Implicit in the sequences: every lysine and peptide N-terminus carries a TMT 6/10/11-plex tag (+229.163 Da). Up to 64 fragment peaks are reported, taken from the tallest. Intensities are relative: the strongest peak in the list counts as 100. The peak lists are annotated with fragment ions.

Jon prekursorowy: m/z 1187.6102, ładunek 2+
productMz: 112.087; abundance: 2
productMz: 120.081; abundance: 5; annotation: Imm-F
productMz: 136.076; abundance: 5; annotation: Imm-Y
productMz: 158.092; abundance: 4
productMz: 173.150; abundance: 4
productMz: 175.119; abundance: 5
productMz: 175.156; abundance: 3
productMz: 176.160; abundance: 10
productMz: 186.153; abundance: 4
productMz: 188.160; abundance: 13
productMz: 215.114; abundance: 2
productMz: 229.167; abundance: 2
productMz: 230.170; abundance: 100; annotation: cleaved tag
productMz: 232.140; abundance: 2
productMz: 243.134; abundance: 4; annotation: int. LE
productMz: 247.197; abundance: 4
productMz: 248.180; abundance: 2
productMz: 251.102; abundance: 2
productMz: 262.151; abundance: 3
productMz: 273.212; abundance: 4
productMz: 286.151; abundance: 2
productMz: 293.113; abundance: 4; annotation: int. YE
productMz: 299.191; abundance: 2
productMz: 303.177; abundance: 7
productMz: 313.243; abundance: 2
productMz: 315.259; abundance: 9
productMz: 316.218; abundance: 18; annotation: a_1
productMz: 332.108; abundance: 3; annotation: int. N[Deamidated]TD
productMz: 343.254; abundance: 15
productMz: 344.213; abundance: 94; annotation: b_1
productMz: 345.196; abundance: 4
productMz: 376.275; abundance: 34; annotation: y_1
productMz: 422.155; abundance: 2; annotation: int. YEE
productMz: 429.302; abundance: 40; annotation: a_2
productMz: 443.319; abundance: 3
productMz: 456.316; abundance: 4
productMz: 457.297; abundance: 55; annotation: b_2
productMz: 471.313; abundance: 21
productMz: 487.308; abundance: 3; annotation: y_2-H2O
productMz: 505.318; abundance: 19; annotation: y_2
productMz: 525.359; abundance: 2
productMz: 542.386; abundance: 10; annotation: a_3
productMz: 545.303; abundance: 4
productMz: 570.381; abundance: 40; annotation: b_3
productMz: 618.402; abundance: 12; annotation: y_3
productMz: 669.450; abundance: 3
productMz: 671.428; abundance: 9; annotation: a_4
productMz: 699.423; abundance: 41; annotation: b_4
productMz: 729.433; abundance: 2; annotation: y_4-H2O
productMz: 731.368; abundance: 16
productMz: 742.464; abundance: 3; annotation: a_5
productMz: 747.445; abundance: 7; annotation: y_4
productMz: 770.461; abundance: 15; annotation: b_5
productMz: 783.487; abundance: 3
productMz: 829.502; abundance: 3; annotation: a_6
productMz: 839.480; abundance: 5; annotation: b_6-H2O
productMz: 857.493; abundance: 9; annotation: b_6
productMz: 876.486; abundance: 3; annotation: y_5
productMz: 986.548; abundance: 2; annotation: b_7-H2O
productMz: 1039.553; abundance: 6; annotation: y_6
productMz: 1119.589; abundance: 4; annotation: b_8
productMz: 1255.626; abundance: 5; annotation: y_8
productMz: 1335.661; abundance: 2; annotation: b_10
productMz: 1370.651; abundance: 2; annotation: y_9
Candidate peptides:
  NILEASFN[Deamidated]TDYEEIEK: 99%
Molecular formula: C100[13C]8H166N20[15N]2O37; Monoisotopic mass: 2373.1993 Da; Bonds covered: 14 of 15; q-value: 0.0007; Measured neutral mass: 2373.206 Da

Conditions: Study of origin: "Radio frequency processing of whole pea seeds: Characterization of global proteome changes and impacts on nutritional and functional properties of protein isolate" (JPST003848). The material is from Lathyrus oleraceus subsp. oleraceus. Sample conditions: material: seed protein isolate. Peptides were produced with trypsin as the protease. The spectra come from Q Exactive, and fragmentation was by HCD.